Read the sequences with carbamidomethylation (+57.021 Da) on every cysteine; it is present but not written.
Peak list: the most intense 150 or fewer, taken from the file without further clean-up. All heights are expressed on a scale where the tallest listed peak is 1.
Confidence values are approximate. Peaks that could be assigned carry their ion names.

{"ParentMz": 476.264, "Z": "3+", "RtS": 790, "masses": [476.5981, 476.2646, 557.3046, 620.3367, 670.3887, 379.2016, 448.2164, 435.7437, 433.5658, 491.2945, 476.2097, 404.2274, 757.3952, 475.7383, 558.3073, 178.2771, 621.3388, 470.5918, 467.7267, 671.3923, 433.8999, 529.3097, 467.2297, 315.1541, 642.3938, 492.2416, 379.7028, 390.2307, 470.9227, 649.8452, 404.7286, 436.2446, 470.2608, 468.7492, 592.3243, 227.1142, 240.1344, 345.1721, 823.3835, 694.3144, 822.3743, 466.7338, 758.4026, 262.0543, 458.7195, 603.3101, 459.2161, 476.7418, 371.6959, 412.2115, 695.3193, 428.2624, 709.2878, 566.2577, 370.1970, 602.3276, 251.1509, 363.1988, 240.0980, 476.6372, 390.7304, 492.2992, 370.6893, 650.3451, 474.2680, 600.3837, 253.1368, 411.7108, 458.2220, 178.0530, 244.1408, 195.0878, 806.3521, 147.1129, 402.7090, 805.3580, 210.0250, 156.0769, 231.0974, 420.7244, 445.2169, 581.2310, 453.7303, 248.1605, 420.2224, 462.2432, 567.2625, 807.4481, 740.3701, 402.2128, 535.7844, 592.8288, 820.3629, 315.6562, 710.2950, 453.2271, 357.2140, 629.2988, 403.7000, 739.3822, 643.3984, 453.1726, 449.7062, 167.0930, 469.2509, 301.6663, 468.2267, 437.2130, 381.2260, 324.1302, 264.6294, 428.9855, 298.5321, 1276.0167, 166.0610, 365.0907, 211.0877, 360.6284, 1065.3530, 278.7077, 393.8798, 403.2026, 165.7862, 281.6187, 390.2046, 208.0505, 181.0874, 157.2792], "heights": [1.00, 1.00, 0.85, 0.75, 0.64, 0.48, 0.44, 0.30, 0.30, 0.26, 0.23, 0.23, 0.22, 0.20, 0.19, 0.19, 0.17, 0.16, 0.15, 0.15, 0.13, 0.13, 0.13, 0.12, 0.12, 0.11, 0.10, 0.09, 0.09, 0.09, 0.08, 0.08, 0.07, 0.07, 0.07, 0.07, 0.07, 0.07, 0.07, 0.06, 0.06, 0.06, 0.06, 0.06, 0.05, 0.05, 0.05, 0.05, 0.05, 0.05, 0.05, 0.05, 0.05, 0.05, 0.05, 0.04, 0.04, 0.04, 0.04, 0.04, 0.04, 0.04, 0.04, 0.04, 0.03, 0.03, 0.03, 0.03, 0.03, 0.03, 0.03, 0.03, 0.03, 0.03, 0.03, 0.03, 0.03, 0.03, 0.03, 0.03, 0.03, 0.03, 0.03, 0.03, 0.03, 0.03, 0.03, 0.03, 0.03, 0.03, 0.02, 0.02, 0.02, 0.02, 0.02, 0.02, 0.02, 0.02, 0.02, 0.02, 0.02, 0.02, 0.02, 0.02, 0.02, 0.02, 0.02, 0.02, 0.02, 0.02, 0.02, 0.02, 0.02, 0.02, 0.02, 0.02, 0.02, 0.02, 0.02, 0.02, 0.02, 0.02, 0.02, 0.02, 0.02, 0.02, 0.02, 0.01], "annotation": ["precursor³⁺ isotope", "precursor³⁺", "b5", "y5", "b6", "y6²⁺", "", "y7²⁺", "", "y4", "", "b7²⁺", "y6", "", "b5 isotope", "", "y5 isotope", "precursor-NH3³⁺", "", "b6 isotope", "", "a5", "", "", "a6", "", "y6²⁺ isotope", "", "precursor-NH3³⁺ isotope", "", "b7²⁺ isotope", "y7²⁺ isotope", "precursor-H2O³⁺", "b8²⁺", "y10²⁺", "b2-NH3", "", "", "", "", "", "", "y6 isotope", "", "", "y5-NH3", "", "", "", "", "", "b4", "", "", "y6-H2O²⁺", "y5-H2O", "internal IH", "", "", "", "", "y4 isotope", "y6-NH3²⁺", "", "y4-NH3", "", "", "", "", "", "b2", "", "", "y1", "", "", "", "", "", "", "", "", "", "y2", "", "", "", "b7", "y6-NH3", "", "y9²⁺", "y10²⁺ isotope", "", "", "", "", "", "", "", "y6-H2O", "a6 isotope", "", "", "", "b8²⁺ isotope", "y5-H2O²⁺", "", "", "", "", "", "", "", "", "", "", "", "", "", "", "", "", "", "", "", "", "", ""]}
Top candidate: SRIAEIHESRTK - 99%
Modifications: none
Formula: C59H103N21O20
Calculated monoisotopic mass: 1425.7688 Da
Intensity explained: 64%
Bond coverage: 9 of 11

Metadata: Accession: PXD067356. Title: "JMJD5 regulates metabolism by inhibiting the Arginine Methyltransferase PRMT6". Species in the dataset: Homo sapiens and Mus musculus. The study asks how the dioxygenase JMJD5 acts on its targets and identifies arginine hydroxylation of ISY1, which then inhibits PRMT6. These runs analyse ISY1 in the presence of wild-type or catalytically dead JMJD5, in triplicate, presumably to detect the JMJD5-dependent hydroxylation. Conditions of this sample: genotype: JMJD5 wild type. Protease used: trypsin. Spectra were acquired by HCD fragmentation; the instrument was Orbitrap Fusion Lumos.